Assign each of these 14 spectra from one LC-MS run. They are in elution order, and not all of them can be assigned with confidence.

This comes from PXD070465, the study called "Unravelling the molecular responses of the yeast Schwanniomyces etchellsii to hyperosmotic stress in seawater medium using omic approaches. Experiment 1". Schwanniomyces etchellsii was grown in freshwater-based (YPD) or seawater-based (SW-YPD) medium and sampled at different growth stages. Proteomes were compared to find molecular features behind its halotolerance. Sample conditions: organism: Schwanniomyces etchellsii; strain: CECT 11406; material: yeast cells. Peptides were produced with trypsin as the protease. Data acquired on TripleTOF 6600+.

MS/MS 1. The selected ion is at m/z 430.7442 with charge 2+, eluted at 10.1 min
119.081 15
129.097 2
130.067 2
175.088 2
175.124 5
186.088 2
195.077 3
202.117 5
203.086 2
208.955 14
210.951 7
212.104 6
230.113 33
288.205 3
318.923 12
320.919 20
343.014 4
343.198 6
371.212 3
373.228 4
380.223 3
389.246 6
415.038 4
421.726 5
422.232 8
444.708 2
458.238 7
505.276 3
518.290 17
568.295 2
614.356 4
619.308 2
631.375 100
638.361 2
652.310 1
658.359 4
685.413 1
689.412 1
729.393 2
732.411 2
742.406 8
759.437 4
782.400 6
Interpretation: TQLETLR (confidence 0.99)
Modified residues: none
Mass error: -2.9 ppm
Backbone bonds with an ion: 5 of 6
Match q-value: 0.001
Precursor neutral mass: 859.474 Da
Fragment assignments:
119.081 15 unassigned
129.097 2 unassigned
130.067 2 unassigned
175.088 2 unassigned
175.124 5 unassigned
186.088 2 unassigned
195.077 3 unassigned
202.117 5 a(2)
203.086 2 unassigned
208.955 14 unassigned
210.951 7 unassigned
212.104 6 b(2)-H2O
230.113 33 b(2)
288.205 3 y(2)
318.923 12 unassigned
320.919 20 unassigned
343.014 4 unassigned
343.198 6 b(3)
371.212 3 y(6)-H2O++
373.228 4 unassigned
380.223 3 y(6)++
389.246 6 y(3)
415.038 4 unassigned
421.726 5 unassigned
422.232 8 precursor-NH3++
444.708 2 unassigned
458.238 7 unassigned
505.276 3 unassigned
518.290 17 y(4)
568.295 2 unassigned
614.356 4 y(5)-NH3
619.308 2 unassigned
631.375 100 y(5)
638.361 2 unassigned
652.310 1 unassigned
658.359 4 unassigned
685.413 1 unassigned
689.412 1 unassigned
729.393 2 unassigned
732.411 2 unassigned
742.406 8 y(6)-NH3
759.437 4 y(6)
782.400 6 unassigned

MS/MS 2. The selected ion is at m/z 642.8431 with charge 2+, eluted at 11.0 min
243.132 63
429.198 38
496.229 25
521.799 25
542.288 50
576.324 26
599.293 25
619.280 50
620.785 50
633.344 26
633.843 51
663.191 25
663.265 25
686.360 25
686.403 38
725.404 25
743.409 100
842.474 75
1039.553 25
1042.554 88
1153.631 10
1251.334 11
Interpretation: IEAEVGPVTNQK (confidence 0.90)
Modified residues: none
Mass error: -0.4 ppm
Backbone bonds with an ion: 4 of 11
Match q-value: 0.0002
Precursor neutral mass: 1283.672 Da
Fragment assignments:
243.132 63 b(2)
429.198 38 internal-EAEV
496.229 25 unassigned
521.799 25 unassigned
542.288 50 b(5)
576.324 26 unassigned
599.293 25 b(6)
619.280 50 unassigned
620.785 50 unassigned
633.344 26 unassigned
633.843 51 precursor-H2O++
663.191 25 unassigned
663.265 25 unassigned
686.360 25 unassigned
686.403 38 unassigned
725.404 25 y(7)-H2O
743.409 100 y(7)
842.474 75 y(8)
1039.553 25 unassigned
1042.554 88 y(10)
1153.631 10 unassigned
1251.334 11 unassigned

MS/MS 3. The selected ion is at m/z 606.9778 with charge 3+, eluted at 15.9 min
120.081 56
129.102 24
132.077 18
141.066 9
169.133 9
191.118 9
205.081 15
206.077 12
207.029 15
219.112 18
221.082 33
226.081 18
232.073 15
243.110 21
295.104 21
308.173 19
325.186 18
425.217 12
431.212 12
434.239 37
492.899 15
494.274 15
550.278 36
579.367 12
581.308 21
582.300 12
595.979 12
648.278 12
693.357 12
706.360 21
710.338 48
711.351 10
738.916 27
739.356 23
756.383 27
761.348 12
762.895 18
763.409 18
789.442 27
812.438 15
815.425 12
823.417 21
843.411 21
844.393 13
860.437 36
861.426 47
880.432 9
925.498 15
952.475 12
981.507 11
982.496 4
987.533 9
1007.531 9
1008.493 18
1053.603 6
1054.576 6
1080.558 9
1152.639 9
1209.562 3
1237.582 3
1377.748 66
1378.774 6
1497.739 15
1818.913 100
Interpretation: LGHC[+57.0215]GTIKELEFGTTR (confidence 0.90)
Modified residues: carbamidomethylation on C4
Mass error: +1.2 ppm
Backbone bonds with an ion: 8 of 15
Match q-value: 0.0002
Precursor neutral mass: 1817.912 Da
Fragment assignments:
120.081 56 imm F
129.102 24 unassigned
132.077 18 unassigned
141.066 9 unassigned
169.133 9 unassigned
191.118 9 unassigned
205.081 15 unassigned
206.077 12 unassigned
207.029 15 unassigned
219.112 18 unassigned
221.082 33 unassigned
226.081 18 unassigned
232.073 15 unassigned
243.110 21 unassigned
295.104 21 unassigned
308.173 19 b(3)
325.186 18 unassigned
425.217 12 b(8)-H2O++
431.212 12 unassigned
434.239 37 y(4)
492.899 15 unassigned
494.274 15 unassigned
550.278 36 y(14)+++
579.367 12 unassigned
581.308 21 y(5)
582.300 12 unassigned
595.979 12 unassigned
648.278 12 unassigned
693.357 12 b(12)++
706.360 21 unassigned
710.338 48 y(6)
711.351 10 unassigned
738.916 27 unassigned
739.356 23 b(7)
756.383 27 y(13)++
761.348 12 unassigned
762.895 18 unassigned
763.409 18 unassigned
789.442 27 unassigned
812.438 15 unassigned
815.425 12 unassigned
823.417 21 y(7)
843.411 21 unassigned
844.393 13 unassigned
860.437 36 unassigned
861.426 47 unassigned
880.432 9 unassigned
925.498 15 unassigned
952.475 12 y(8)
981.507 11 unassigned
982.496 4 unassigned
987.533 9 unassigned
1007.531 9 unassigned
1008.493 18 unassigned
1053.603 6 unassigned
1054.576 6 unassigned
1080.558 9 y(9)
1152.639 9 unassigned
1209.562 3 unassigned
1237.582 3 unassigned
1377.748 66 unassigned
1378.774 6 unassigned
1497.739 15 unassigned
1818.913 100 precursor

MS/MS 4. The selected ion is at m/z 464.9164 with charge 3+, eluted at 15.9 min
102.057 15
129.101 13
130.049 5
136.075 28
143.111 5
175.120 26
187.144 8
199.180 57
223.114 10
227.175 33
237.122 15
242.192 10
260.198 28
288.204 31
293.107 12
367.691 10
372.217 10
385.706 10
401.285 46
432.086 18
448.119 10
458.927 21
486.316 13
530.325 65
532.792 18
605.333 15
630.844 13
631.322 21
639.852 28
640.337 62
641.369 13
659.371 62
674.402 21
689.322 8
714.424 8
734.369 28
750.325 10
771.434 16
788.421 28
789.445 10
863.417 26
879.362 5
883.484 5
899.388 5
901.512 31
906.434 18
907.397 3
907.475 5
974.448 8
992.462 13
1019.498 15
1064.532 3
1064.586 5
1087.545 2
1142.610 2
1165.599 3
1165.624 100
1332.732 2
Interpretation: IKEAYEEEILR (confidence 0.99)
Modified residues: none
Mass error: -1.6 ppm
Backbone bonds with an ion: 7 of 10
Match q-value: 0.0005
Precursor neutral mass: 1391.727 Da
Fragment assignments:
102.057 15 imm E
129.101 13 unassigned
130.049 5 unassigned
136.075 28 imm Y
143.111 5 unassigned
175.120 26 y(1)
187.144 8 unassigned
199.180 57 internal-IL-CO
223.114 10 unassigned
227.175 33 internal-IL
237.122 15 unassigned
242.192 10 unassigned
260.198 28 unassigned
288.204 31 y(2)
293.107 12 unassigned
367.691 10 b(6)++
372.217 10 unassigned
385.706 10 y(6)-H2O++
401.285 46 y(3)
432.086 18 unassigned
448.119 10 unassigned
458.927 21 unassigned
486.316 13 unassigned
530.325 65 y(4)
532.792 18 unassigned
605.333 15 b(5)
630.844 13 unassigned
631.322 21 y(10)-H2O++
639.852 28 unassigned
640.337 62 y(10)++
641.369 13 y(5)-H2O
659.371 62 y(5)
674.402 21 unassigned
689.322 8 unassigned
714.424 8 unassigned
734.369 28 b(6)
750.325 10 unassigned
771.434 16 unassigned
788.421 28 y(6)
789.445 10 unassigned
863.417 26 b(7)
879.362 5 unassigned
883.484 5 unassigned
899.388 5 unassigned
901.512 31 unassigned
906.434 18 unassigned
907.397 3 unassigned
907.475 5 unassigned
974.448 8 b(8)-H2O
992.462 13 b(8)
1019.498 15 unassigned
1064.532 3 unassigned
1064.586 5 unassigned
1087.545 2 b(9)-H2O
1142.610 2 unassigned
1165.599 3 unassigned
1165.624 100 unassigned
1332.732 2 unassigned

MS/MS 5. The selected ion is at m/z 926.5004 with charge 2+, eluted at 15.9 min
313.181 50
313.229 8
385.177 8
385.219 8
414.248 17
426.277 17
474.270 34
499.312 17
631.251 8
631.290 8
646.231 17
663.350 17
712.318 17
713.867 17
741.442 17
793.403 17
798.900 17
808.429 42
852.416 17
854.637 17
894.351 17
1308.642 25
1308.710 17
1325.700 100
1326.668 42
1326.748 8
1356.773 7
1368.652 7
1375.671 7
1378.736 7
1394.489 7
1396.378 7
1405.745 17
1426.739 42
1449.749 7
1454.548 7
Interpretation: AAIGITPEQQQQLAQQK (confidence 0.90)
Modified residues: none
Mass error: +0.7 ppm
Backbone bonds with an ion: 5 of 16
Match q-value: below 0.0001
Precursor neutral mass: 1850.986 Da
Fragment assignments:
313.181 50 b(4)
313.229 8 unassigned
385.177 8 unassigned
385.219 8 unassigned
414.248 17 unassigned
426.277 17 b(5)
474.270 34 y(4)
499.312 17 unassigned
631.251 8 unassigned
631.290 8 unassigned
646.231 17 unassigned
663.350 17 y(11)++
712.318 17 unassigned
713.867 17 y(12)++
741.442 17 unassigned
793.403 17 unassigned
798.900 17 unassigned
808.429 42 unassigned
852.416 17 unassigned
854.637 17 unassigned
894.351 17 unassigned
1308.642 25 y(11)-NH3
1308.710 17 unassigned
1325.700 100 y(11)
1326.668 42 unassigned
1326.748 8 unassigned
1356.773 7 unassigned
1368.652 7 unassigned
1375.671 7 unassigned
1378.736 7 b(13)
1394.489 7 unassigned
1396.378 7 unassigned
1405.745 17 unassigned
1426.739 42 y(12)
1449.749 7 b(14)
1454.548 7 unassigned

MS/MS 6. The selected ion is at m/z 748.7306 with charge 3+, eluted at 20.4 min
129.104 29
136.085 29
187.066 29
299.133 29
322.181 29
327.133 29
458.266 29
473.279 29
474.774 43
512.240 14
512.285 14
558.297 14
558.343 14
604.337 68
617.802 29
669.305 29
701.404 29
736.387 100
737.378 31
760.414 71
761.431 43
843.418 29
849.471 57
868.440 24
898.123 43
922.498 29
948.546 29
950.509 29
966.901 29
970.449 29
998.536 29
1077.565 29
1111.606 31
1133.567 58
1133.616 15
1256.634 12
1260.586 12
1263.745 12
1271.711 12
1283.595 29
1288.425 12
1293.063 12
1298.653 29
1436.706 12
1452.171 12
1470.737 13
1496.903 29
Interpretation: LAHKGWGVVYGGGTTGVMGAVAR (confidence 0.90)
Modified residues: none
Mass error: +3.0 ppm
Backbone bonds with an ion: 6 of 22
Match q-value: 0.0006
Precursor neutral mass: 2243.170 Da
Fragment assignments:
129.104 29 unassigned
136.085 29 unassigned
187.066 29 unassigned
299.133 29 unassigned
322.181 29 b(3)
327.133 29 unassigned
458.266 29 unassigned
473.279 29 y(5)
474.774 43 b(9)++
512.240 14 unassigned
512.285 14 unassigned
558.297 14 unassigned
558.343 14 unassigned
604.337 68 unassigned
617.802 29 unassigned
669.305 29 unassigned
701.404 29 unassigned
736.387 100 unassigned
737.378 31 unassigned
760.414 71 y(8)
761.431 43 unassigned
843.418 29 unassigned
849.471 57 b(8)
868.440 24 unassigned
898.123 43 unassigned
922.498 29 unassigned
948.546 29 b(9)
950.509 29 unassigned
966.901 29 unassigned
970.449 29 unassigned
998.536 29 unassigned
1077.565 29 unassigned
1111.606 31 b(10)
1133.567 58 y(13)
1133.616 15 unassigned
1256.634 12 unassigned
1260.586 12 unassigned
1263.745 12 unassigned
1271.711 12 unassigned
1283.595 29 unassigned
1288.425 12 unassigned
1293.063 12 unassigned
1298.653 29 unassigned
1436.706 12 unassigned
1452.171 12 unassigned
1470.737 13 unassigned
1496.903 29 unassigned

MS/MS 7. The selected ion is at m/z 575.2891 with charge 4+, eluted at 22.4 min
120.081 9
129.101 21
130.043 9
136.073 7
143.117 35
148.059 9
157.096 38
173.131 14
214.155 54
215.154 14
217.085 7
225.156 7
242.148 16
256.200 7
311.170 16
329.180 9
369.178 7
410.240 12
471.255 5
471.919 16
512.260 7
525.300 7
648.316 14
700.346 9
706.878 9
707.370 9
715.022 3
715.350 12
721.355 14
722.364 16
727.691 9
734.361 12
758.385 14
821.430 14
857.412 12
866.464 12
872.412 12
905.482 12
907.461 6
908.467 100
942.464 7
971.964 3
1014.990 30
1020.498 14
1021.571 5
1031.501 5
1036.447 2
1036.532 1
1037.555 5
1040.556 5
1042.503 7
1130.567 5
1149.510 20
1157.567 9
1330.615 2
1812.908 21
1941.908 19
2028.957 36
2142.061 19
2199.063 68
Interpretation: VGLSEVDLRGDHDELRYPVE (confidence 0.99)
Modified residues: none
Mass error: -0.6 ppm
Backbone bonds with an ion: 11 of 19
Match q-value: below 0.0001
Precursor neutral mass: 2297.127 Da
Fragment assignments:
120.081 9 unassigned
129.101 21 a(2)
130.043 9 unassigned
136.073 7 imm Y
143.117 35 unassigned
148.059 9 y(1)
157.096 38 b(2)
173.131 14 unassigned
214.155 54 unassigned
215.154 14 unassigned
217.085 7 unassigned
225.156 7 unassigned
242.148 16 unassigned
256.200 7 unassigned
311.170 16 unassigned
329.180 9 unassigned
369.178 7 unassigned
410.240 12 unassigned
471.255 5 unassigned
471.919 16 unassigned
512.260 7 unassigned
525.300 7 unassigned
648.316 14 unassigned
700.346 9 b(7)
706.878 9 unassigned
707.370 9 unassigned
715.022 3 unassigned
715.350 12 unassigned
721.355 14 unassigned
722.364 16 unassigned
727.691 9 unassigned
734.361 12 y(12)-H2O++
758.385 14 unassigned
821.430 14 unassigned
857.412 12 y(14)++
866.464 12 unassigned
872.412 12 unassigned
905.482 12 y(7)
907.461 6 unassigned
908.467 100 unassigned
942.464 7 unassigned
971.964 3 unassigned
1014.990 30 y(17)++
1020.498 14 y(8)
1021.571 5 unassigned
1031.501 5 unassigned
1036.447 2 unassigned
1036.532 1 unassigned
1037.555 5 unassigned
1040.556 5 unassigned
1042.503 7 unassigned
1130.567 5 unassigned
1149.510 20 unassigned
1157.567 9 y(9)
1330.615 2 unassigned
1812.908 21 y(15)
1941.908 19 y(16)
2028.957 36 y(17)
2142.061 19 y(18)
2199.063 68 y(19)

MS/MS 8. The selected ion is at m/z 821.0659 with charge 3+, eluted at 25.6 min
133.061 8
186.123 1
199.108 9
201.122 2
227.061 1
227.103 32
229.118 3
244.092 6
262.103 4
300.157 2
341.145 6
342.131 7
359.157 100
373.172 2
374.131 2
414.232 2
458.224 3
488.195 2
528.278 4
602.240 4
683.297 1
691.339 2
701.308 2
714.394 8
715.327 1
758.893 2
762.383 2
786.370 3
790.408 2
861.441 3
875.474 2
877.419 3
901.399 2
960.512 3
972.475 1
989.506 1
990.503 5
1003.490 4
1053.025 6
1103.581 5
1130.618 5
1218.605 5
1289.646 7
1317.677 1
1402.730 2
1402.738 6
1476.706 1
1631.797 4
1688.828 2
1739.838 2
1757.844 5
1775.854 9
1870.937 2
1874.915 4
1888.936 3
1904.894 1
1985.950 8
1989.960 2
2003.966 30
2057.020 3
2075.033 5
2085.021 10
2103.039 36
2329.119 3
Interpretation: VEGKNPHDIIDAINDGSIDVPEN (confidence 0.99)
Modified residues: none
Mass error: -0.4 ppm
Backbone bonds with an ion: 19 of 22
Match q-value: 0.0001
Precursor neutral mass: 2460.176 Da
Fragment assignments:
133.061 8 y(1)
186.123 1 internal-GK
199.108 9 b(4)-NH3++
201.122 2 a(2)
227.061 1 unassigned
227.103 32 internal-PE
229.118 3 b(2)
244.092 6 y(2)-H2O
262.103 4 y(2)
300.157 2 internal-IDA
341.145 6 y(3)-H2O
342.131 7 y(3)-NH3
359.157 100 y(3)
373.172 2 internal-DGSI
374.131 2 internal-NDGS
414.232 2 b(4)
458.224 3 y(4)
488.195 2 unassigned
528.278 4 b(5)
602.240 4 unassigned
683.297 1 unassigned
691.339 2 internal-PHDIID
701.308 2 unassigned
714.394 8 unassigned
715.327 1 unassigned
758.893 2 b(14)++
762.383 2 b(7)
786.370 3 unassigned
790.408 2 unassigned
861.441 3 unassigned
875.474 2 unassigned
877.419 3 b(8)
901.399 2 unassigned
960.512 3 unassigned
972.475 1 b(9)-H2O
989.506 1 unassigned
990.503 5 b(9)
1003.490 4 unassigned
1053.025 6 unassigned
1103.581 5 b(10)
1130.618 5 unassigned
1218.605 5 b(11)
1289.646 7 b(12)
1317.677 1 unassigned
1402.730 2 b(13)
1402.738 6 unassigned
1476.706 1 unassigned
1631.797 4 b(15)
1688.828 2 b(16)
1739.838 2 unassigned
1757.844 5 b(17)-H2O
1775.854 9 b(17)
1870.937 2 b(18)-H2O
1874.915 4 unassigned
1888.936 3 b(18)
1904.894 1 unassigned
1985.950 8 b(19)-H2O
1989.960 2 unassigned
2003.966 30 b(19)
2057.020 3 unassigned
2075.033 5 a(20)
2085.021 10 b(20)-H2O
2103.039 36 b(20)
2329.119 3 b(22)

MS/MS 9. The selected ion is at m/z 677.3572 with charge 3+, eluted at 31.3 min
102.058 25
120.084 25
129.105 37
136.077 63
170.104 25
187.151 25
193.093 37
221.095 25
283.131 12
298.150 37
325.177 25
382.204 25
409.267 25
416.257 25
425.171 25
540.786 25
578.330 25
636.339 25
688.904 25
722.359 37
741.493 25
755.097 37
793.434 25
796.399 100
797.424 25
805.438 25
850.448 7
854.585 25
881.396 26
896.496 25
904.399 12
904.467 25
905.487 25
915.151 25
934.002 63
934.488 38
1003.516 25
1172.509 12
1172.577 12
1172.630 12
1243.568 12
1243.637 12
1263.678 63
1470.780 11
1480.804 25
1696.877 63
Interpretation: YGLSEIVNHLLNDGETKK (confidence 0.90)
Modified residues: none
Mass error: +0.9 ppm
Backbone bonds with an ion: 6 of 17
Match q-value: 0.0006
Precursor neutral mass: 2029.050 Da
Fragment assignments:
102.058 25 unassigned
120.084 25 unassigned
129.105 37 unassigned
136.077 63 imm Y
170.104 25 unassigned
187.151 25 unassigned
193.093 37 unassigned
221.095 25 b(2)
283.131 12 unassigned
298.150 37 unassigned
325.177 25 unassigned
382.204 25 unassigned
409.267 25 unassigned
416.257 25 unassigned
425.171 25 unassigned
540.786 25 unassigned
578.330 25 unassigned
636.339 25 unassigned
688.904 25 unassigned
722.359 37 unassigned
741.493 25 unassigned
755.097 37 unassigned
793.434 25 unassigned
796.399 100 unassigned
797.424 25 unassigned
805.438 25 y(14)++
850.448 7 unassigned
854.585 25 unassigned
881.396 26 unassigned
896.496 25 y(16)-H2O++
904.399 12 unassigned
904.467 25 y(8)
905.487 25 y(16)++
915.151 25 unassigned
934.002 63 y(17)++
934.488 38 unassigned
1003.516 25 unassigned
1172.509 12 unassigned
1172.577 12 unassigned
1172.630 12 unassigned
1243.568 12 unassigned
1243.637 12 unassigned
1263.678 63 unassigned
1470.780 11 unassigned
1480.804 25 y(13)
1696.877 63 y(15)

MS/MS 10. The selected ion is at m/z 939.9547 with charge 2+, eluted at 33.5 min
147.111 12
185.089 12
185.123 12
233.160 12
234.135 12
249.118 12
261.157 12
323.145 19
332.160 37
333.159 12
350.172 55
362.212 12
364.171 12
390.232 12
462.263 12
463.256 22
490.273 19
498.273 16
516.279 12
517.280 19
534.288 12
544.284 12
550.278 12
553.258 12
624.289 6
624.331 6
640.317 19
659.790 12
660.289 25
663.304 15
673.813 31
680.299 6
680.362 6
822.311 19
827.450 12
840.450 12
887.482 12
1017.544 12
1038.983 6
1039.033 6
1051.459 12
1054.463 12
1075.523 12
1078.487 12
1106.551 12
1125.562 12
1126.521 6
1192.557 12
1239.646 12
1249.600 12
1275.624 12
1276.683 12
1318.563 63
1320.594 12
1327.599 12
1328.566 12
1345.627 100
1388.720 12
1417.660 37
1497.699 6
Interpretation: TTFLAPGNDWIENWSK (confidence 0.90)
Modified residues: none
Mass error: +0.0 ppm
Backbone bonds with an ion: 6 of 15
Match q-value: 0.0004
Precursor neutral mass: 1877.895 Da
Fragment assignments:
147.111 12 y(1)
185.089 12 b(2)-H2O
185.123 12 unassigned
233.160 12 unassigned
234.135 12 unassigned
249.118 12 unassigned
261.157 12 unassigned
323.145 19 unassigned
332.160 37 b(3)-H2O
333.159 12 unassigned
350.172 55 b(3)
362.212 12 unassigned
364.171 12 unassigned
390.232 12 unassigned
462.263 12 unassigned
463.256 22 b(4)
490.273 19 unassigned
498.273 16 unassigned
516.279 12 b(5)-H2O
517.280 19 unassigned
534.288 12 b(5)
544.284 12 unassigned
550.278 12 unassigned
553.258 12 unassigned
624.289 6 unassigned
624.331 6 unassigned
640.317 19 unassigned
659.790 12 unassigned
660.289 25 unassigned
663.304 15 y(5)
673.813 31 unassigned
680.299 6 unassigned
680.362 6 unassigned
822.311 19 unassigned
827.450 12 unassigned
840.450 12 unassigned
887.482 12 unassigned
1017.544 12 unassigned
1038.983 6 unassigned
1039.033 6 unassigned
1051.459 12 unassigned
1054.463 12 unassigned
1075.523 12 unassigned
1078.487 12 unassigned
1106.551 12 unassigned
1125.562 12 unassigned
1126.521 6 unassigned
1192.557 12 unassigned
1239.646 12 unassigned
1249.600 12 unassigned
1275.624 12 unassigned
1276.683 12 unassigned
1318.563 63 unassigned
1320.594 12 unassigned
1327.599 12 y(11)-H2O
1328.566 12 y(11)-NH3
1345.627 100 b(12)
1388.720 12 unassigned
1417.660 37 unassigned
1497.699 6 unassigned

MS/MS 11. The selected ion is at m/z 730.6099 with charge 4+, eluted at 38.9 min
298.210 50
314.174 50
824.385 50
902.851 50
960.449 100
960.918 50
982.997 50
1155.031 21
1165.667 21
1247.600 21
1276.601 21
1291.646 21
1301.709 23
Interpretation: AEIIALFGGQGNTDEYFEELRDLYR (confidence 0.60)
Precursor neutral mass: 2918.410 Da
Fragment assignments:
298.210 50 unassigned
314.174 50 b(3)
824.385 50 y(12)++
902.851 50 unassigned
960.449 100 y(15)++
960.918 50 unassigned
982.997 50 unassigned
1155.031 21 y(19)++
1165.667 21 unassigned
1247.600 21 unassigned
1276.601 21 unassigned
1291.646 21 b(23)++
1301.709 23 unassigned

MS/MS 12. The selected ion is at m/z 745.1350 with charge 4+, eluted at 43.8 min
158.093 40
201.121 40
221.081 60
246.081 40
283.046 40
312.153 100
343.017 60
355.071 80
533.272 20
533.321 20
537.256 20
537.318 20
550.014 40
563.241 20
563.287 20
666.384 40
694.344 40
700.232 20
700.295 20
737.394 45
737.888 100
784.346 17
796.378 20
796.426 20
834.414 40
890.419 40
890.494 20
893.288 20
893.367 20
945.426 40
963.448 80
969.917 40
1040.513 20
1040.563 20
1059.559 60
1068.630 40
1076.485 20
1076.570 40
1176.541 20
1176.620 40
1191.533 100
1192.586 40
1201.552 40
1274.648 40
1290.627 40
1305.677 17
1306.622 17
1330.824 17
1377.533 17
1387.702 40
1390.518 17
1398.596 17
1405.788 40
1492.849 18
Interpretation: NALSDALEIIHQVSVPVDIENEEAMIK (confidence 0.90)
Modified residues: none
Mass error: -0.2 ppm
Backbone bonds with an ion: 6 of 26
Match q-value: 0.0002
Precursor neutral mass: 2976.511 Da
Fragment assignments:
158.093 40 a(2)
201.121 40 unassigned
221.081 60 unassigned
246.081 40 unassigned
283.046 40 unassigned
312.153 100 unassigned
343.017 60 unassigned
355.071 80 unassigned
533.272 20 unassigned
533.321 20 unassigned
537.256 20 unassigned
537.318 20 unassigned
550.014 40 unassigned
563.241 20 unassigned
563.287 20 unassigned
666.384 40 unassigned
694.344 40 y(12)++
700.232 20 unassigned
700.295 20 unassigned
737.394 45 b(14)-H2O++
737.888 100 b(14)-NH3++
784.346 17 unassigned
796.378 20 b(8)-H2O
796.426 20 unassigned
834.414 40 y(7)
890.419 40 unassigned
890.494 20 unassigned
893.288 20 unassigned
893.367 20 unassigned
945.426 40 y(8)-H2O
963.448 80 y(8)
969.917 40 unassigned
1040.513 20 unassigned
1040.563 20 b(10)
1059.559 60 unassigned
1068.630 40 unassigned
1076.485 20 unassigned
1076.570 40 unassigned
1176.541 20 unassigned
1176.620 40 unassigned
1191.533 100 unassigned
1192.586 40 unassigned
1201.552 40 unassigned
1274.648 40 unassigned
1290.627 40 y(11)
1305.677 17 b(12)
1306.622 17 unassigned
1330.824 17 unassigned
1377.533 17 unassigned
1387.702 40 y(12)
1390.518 17 unassigned
1398.596 17 unassigned
1405.788 40 unassigned
1492.849 18 unassigned

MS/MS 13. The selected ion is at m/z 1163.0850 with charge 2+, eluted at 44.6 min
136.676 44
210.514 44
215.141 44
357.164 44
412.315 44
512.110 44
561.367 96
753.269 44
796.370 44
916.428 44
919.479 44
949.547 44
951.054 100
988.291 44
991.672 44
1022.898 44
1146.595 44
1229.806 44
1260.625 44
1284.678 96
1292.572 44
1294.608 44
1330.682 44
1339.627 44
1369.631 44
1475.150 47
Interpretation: TINTNFNFLNDIQNLASVMR (confidence 0.60)
Precursor neutral mass: 2324.155 Da
Fragment assignments:
136.676 44 unassigned
210.514 44 unassigned
215.141 44 b(2)
357.164 44 unassigned
412.315 44 unassigned
512.110 44 unassigned
561.367 96 unassigned
753.269 44 unassigned
796.370 44 unassigned
916.428 44 unassigned
919.479 44 unassigned
949.547 44 unassigned
951.054 100 unassigned
988.291 44 unassigned
991.672 44 unassigned
1022.898 44 unassigned
1146.595 44 y(10)
1229.806 44 unassigned
1260.625 44 y(11)
1284.678 96 unassigned
1292.572 44 unassigned
1294.608 44 b(11)
1330.682 44 unassigned
1339.627 44 unassigned
1369.631 44 unassigned
1475.150 47 unassigned

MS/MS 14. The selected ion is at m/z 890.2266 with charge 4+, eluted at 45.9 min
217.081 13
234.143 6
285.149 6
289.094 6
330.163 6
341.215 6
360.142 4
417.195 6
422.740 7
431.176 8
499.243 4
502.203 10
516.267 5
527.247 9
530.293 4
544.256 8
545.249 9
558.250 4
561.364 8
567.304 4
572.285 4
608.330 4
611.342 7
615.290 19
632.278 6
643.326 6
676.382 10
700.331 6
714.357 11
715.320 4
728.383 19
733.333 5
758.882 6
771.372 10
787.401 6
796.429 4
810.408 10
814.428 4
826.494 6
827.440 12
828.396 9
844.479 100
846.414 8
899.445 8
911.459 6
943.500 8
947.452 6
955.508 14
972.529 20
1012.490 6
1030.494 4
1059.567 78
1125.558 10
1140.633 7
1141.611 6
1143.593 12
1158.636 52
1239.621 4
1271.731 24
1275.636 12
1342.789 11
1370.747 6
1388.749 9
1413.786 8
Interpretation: SELSQSTLTTINLGAGVIAGC[+57.0215]AAAIVSQPADTLLSK (confidence 0.99)
Modified residues: carbamidomethylation on C21
Mass error: +3.2 ppm
Backbone bonds with an ion: 18 of 35
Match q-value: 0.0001
Precursor neutral mass: 3556.877 Da
Fragment assignments:
217.081 13 b(2)
234.143 6 y(2)
285.149 6 unassigned
289.094 6 internal-AGC[+57.0215]
330.163 6 b(3)
341.215 6 internal-INL
360.142 4 unassigned
417.195 6 b(4)
422.740 7 y(8)++
431.176 8 unassigned
499.243 4 unassigned
502.203 10 unassigned
516.267 5 unassigned
527.247 9 b(5)-H2O
530.293 4 unassigned
544.256 8 unassigned
545.249 9 b(5)
558.250 4 unassigned
561.364 8 y(5)
567.304 4 unassigned
572.285 4 unassigned
608.330 4 unassigned
611.342 7 unassigned
615.290 19 unassigned
632.278 6 b(6)
643.326 6 unassigned
676.382 10 y(6)
700.331 6 unassigned
714.357 11 unassigned
715.320 4 b(7)-H2O
728.383 19 unassigned
733.333 5 b(7)
758.882 6 unassigned
771.372 10 unassigned
787.401 6 unassigned
796.429 4 unassigned
810.408 10 unassigned
814.428 4 unassigned
826.494 6 unassigned
827.440 12 y(8)-NH3
828.396 9 b(8)-H2O
844.479 100 y(8)
846.414 8 b(8)
899.445 8 unassigned
911.459 6 unassigned
943.500 8 y(19)++
947.452 6 b(9)
955.508 14 y(9)-NH3
972.529 20 y(9)
1012.490 6 unassigned
1030.494 4 b(10)-H2O
1059.567 78 y(10)
1125.558 10 unassigned
1140.633 7 unassigned
1141.611 6 y(11)-NH3
1143.593 12 b(11)-H2O
1158.636 52 y(11)
1239.621 4 unassigned
1271.731 24 unassigned
1275.636 12 b(12)
1342.789 11 unassigned
1370.747 6 unassigned
1388.749 9 unassigned
1413.786 8 y(14)